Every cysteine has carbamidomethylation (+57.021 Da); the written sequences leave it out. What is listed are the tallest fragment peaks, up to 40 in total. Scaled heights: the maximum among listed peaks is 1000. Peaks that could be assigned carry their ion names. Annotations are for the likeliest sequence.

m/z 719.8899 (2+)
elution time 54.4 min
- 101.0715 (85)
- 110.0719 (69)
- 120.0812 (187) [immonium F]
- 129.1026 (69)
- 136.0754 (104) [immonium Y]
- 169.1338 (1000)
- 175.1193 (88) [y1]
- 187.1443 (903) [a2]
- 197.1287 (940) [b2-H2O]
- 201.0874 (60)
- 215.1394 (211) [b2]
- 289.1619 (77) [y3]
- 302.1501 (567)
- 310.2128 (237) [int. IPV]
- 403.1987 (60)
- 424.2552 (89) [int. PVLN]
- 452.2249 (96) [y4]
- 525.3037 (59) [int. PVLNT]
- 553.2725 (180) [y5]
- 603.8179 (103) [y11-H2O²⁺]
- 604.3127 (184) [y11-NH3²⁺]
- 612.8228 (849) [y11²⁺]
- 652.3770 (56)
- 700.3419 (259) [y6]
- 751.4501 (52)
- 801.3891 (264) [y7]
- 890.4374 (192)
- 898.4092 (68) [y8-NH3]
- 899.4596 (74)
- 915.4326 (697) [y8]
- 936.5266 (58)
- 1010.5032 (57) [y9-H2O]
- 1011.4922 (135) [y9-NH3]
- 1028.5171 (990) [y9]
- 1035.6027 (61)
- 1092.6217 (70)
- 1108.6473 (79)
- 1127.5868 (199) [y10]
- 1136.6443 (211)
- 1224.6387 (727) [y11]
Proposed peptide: TIPVLNTFTYGGR
Probability correct: 99%
Mods: none | Calculated monoisotopic mass: 1437.7616 Da | Error: +2.5 ppm | Bonds covered: 10 of 12 | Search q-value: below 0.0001 | Observed mass: 1437.765 Da | Residues whose order the peaks leave open: T1-I2

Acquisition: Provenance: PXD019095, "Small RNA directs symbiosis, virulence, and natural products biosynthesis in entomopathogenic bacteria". Organism of origin: Photorhabdus laumondii. The protein sample was treated with trypsin for digestion. The measurements were made on Q Exactive.